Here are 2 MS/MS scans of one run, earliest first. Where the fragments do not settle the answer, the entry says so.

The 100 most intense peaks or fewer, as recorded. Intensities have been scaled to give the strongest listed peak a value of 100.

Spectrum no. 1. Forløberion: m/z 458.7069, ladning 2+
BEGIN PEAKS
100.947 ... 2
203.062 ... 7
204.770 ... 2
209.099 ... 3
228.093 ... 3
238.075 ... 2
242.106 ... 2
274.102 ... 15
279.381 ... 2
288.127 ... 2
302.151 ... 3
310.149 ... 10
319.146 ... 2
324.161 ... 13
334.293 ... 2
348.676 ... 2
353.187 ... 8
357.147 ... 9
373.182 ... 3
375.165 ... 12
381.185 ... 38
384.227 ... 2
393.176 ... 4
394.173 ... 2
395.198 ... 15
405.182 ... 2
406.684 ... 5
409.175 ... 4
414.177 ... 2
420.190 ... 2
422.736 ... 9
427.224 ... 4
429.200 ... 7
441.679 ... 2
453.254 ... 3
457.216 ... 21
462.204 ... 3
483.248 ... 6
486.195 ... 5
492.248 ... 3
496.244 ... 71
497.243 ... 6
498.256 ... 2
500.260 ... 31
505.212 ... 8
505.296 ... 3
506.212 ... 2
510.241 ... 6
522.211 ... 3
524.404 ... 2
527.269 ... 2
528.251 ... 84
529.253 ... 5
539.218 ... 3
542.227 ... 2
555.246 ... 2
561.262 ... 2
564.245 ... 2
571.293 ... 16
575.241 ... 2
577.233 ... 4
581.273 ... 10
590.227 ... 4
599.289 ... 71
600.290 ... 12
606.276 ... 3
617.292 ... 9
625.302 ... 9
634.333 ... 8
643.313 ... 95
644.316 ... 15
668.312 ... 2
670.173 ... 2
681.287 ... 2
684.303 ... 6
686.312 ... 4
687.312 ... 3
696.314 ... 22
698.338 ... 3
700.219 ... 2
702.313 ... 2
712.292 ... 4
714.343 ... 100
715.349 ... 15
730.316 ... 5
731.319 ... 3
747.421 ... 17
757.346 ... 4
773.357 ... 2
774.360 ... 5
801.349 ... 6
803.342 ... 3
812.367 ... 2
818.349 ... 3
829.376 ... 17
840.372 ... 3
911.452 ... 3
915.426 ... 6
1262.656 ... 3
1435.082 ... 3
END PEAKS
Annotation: 714.343 y7; 643.313 y6; 496.244 y5; 381.185 internal TAHA; 457.216 internal FTAH; 829.376 y8; 715.349 y7 13C; 395.198 y4; 644.316 y6 13C; 274.102 b3; 324.161 y3; 310.149 internal TAH; 625.302 y6-H2O; 203.062 b2; 497.243 y5 13C; 801.349 b8; 730.316 b7; 712.292 b7-H2O; 522.211 b5; 731.319 b7 13C; 702.313 a7; 575.241 b6-H2O; 348.676 y7-H2O^2
Proposed peptide: SDAFTAHAP
Confidence in the match: 99%
Could also be: none in contention
Mods: none | Protein's organism: Periconia digitata | Precursor neutral mass: 915.399 Da | Termini: one end was not made by the enzyme

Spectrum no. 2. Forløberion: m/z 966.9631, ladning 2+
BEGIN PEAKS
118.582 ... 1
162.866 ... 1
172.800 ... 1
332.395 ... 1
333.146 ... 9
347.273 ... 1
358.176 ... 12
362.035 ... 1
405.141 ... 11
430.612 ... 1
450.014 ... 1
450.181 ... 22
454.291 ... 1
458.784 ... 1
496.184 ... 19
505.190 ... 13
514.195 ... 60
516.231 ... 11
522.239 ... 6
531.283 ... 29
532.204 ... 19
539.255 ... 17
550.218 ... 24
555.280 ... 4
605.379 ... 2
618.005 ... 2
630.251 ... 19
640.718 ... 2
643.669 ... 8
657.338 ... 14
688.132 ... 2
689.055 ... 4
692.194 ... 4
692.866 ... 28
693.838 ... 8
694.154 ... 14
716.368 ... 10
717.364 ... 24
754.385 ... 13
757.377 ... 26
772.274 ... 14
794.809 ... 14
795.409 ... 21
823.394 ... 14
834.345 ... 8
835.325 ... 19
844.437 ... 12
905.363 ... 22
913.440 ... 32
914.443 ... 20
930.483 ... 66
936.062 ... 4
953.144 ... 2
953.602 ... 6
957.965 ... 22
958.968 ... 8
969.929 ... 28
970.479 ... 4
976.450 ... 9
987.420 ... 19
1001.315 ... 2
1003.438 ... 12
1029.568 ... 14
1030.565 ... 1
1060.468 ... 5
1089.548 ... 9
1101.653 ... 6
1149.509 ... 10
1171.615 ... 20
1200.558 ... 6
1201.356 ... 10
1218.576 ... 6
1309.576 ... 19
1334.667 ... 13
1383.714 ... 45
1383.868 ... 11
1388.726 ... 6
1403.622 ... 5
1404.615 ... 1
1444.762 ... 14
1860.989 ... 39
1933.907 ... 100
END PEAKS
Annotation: 930.483 y8; 1383.714 y13; 531.283 y4; 550.218 b5; 957.965 precursor-H2O^2; 532.204 b5-H2O; 1029.568 y9; 1003.438 b10; 716.368 y6; 555.280 internal PDAAVT; 1030.565 y9 13C
Proposed peptide: MDTTTPDAAVTLNAQLDR
Confidence in the match: 55%
Could also be: none in contention
Precursor neutral mass: 1931.912 Da

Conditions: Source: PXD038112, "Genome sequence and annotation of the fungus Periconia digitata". The sample analysed here came from Periconia digitata. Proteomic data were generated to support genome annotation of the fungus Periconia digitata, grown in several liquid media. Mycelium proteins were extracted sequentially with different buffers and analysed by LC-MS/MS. Recorded for this sample: strain: Y3 (CNCM I-4278); material: mycelium. Proteins were subjected to digestion with trypsin. Instrument for these spectra: timsTOF Pro.